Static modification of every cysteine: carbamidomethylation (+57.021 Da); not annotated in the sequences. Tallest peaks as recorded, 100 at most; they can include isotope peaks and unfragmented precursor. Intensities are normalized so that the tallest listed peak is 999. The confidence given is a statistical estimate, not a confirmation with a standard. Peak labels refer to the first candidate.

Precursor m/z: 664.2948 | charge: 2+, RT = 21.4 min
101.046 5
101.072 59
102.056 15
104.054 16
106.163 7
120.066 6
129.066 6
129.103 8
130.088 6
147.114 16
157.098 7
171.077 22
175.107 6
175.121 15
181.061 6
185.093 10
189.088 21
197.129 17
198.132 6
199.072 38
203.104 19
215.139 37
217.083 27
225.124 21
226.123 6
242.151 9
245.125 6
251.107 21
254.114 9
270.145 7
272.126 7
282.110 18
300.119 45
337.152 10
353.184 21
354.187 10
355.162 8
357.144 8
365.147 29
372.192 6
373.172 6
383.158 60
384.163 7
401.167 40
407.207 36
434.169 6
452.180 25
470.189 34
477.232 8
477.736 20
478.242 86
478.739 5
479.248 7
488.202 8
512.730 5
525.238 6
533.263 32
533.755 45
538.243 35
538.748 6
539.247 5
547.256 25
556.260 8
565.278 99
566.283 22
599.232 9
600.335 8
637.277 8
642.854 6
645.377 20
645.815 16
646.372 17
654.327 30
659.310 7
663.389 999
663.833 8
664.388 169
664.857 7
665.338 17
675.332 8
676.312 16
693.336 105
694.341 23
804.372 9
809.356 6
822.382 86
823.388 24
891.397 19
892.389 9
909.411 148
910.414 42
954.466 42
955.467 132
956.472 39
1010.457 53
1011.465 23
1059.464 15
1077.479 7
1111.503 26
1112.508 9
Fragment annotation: 120.066 y1, 251.107 y2, 407.207 y3, 478.242 y4, 565.278 y5, 693.336 y6, 822.382 y7, 909.411 y8, 1010.457 y9, 1111.503 y10, 556.260 y10++, 217.083 b2, 1077.479 b10, 547.256 y5-H2O, 675.332 y6-H2O, 676.312 y6-NH3, 804.372 y7-H2O, 891.397 y8-H2O, 892.389 y8-NH3, 199.072 b2-H2O, 300.119 b3-H2O, 401.167 b4-H2O, 488.202 b5-H2O, 1059.464 b10-H2O, 102.056 a1, 189.088 a2, 175.107 int TT-CO, 185.093 int TT-H2O, 203.104 int TT, 101.072 imm Q, 104.054 imm M, 479.248 y4 M+1, 566.283 y5 M+1, 694.341 y6 M+1, 823.388 y7 M+1, 910.414 y8 M+1, 1011.465 y9 M+1, 1112.508 y10 M+1
Candidate: ESTTSEQSARMT (firm, 99%)
Chemical formula: C50H86N16O24S
Backbone bonds with an ion: 10 of 11
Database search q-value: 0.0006
Organism: Mus musculus
Termini: one end was not made by the enzyme

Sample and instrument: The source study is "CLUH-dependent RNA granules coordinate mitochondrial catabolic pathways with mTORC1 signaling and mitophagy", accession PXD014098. The sample was obtained from Mus musculus. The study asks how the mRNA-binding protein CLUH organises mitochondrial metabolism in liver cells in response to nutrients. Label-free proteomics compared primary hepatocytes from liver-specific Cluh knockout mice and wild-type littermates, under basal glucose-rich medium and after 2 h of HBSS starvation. Sample details: material: primary hepatocytes; genotype: liver-specific Cluh knockout. Enzyme: trypsin. The spectra come from Q Exactive, and fragmentation was by HCD.